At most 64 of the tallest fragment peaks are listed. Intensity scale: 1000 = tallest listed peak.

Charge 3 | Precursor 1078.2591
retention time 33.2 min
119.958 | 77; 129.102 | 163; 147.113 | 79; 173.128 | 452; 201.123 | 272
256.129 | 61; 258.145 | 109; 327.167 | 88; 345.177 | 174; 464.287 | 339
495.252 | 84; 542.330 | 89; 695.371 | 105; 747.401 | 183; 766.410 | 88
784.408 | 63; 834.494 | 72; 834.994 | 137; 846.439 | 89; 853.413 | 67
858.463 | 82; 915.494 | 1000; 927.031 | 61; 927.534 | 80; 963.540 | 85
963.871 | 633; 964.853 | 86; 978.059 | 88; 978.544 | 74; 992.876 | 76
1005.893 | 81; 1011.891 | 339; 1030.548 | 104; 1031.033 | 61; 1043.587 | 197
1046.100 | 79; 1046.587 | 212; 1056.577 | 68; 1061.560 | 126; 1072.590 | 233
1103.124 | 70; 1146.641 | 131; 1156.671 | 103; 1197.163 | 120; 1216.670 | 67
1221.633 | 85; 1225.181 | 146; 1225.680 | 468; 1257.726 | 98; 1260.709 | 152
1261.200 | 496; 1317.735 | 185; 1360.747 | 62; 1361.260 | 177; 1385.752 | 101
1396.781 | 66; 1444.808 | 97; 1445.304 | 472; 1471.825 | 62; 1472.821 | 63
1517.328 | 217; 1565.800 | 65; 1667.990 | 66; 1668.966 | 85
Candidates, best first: {"TVGSPASLAGTSLHTGQPVTLTLKPAPADFGIK": "99%"}
Modifications: none; Elemental formula: C145H238N38O45; Precursor mass error: +1.6 ppm; Explained intensity: 53%; Cleavages seen: 17 of 32; Species: Akkermansia muciniphila
Interpreted peaks:
y1 +K 147.113
y4 +FGI 464.287
y7 +PAD 747.401
y9 +PA 915.494
y10 +K 1043.587
y11 +L 1156.671
y12 +T 1257.726
y14 +TL 1471.825
y16 +PV 1667.990
y16(2+) 834.494
y18(2+) +GQ 927.031
y20(2+) +HT 1046.100
y24(2+) 1225.181
y25(2+) +A 1260.709
y27(2+) +SL 1360.747
y29(2+) +PA 1444.808
b2 +TV 201.123
b3 +G 258.145
b4 +S 345.177
b9 784.408
b17 1565.800
y1-18 129.102
y24-17(2+) 1216.670
b4-18 327.167
b6-18 495.252
b8-18 695.371
b9-18 766.410
b22-17(2+) 1030.548
a2 173.128
prec-17(3+) 1072.590
int. SPA 256.129
y16(2+)+i 834.994
y18(2+)+i 927.534
y27(2+)+i 1361.260
y14+i 1472.821

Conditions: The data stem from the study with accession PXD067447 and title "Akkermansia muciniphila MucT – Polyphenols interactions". The material is from Akkermansia muciniphila ATCC BAA-835. The digestion used trypsin. Acquisition details: instrument Orbitrap Exploris 480, fragmentation HCD.